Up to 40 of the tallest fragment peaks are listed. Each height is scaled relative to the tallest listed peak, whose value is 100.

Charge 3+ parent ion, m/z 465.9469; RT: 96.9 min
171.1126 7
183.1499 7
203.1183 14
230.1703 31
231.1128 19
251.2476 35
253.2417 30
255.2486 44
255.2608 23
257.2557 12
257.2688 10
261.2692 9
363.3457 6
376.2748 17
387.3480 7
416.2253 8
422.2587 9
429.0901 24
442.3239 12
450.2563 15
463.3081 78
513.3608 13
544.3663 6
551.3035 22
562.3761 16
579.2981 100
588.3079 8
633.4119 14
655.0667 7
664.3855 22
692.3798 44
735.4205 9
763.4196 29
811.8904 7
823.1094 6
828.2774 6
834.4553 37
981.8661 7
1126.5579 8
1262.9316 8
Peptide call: [TMT6plex]-GYEIAAVSK[TMT6plex]
Confidence in the match: 0.99
Theoretical neutral mass: 1394.8175 Da
Error: +1.0 ppm
Explained intensity: 58%
Order not fixed by the main ion series: G1-Y2
Labelled peaks:
171.1126	int AV
230.1703	whole tag
376.2748	y1
422.2587	a2
450.2563	b2
463.3081	y2
544.3663	y3-H2O
551.3035	a3
562.3761	y3
579.2981	b3
633.4119	y4
664.3855	a4
692.3798	b4
735.4205	a5
763.4196	b5
834.4553	b6

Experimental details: Species: Cyprinodon variegatus. Conditions of this sample: run type: fraction series; material: liver; sex: male; TMT mix: 5 ethinyl estradiol 100 ng/L pools and 5 solvent control (DMSO) pools; time: 7 days exposure. The digestion used trypsin. The experiment used LTQ Orbitrap Elite as its mass spectrometer.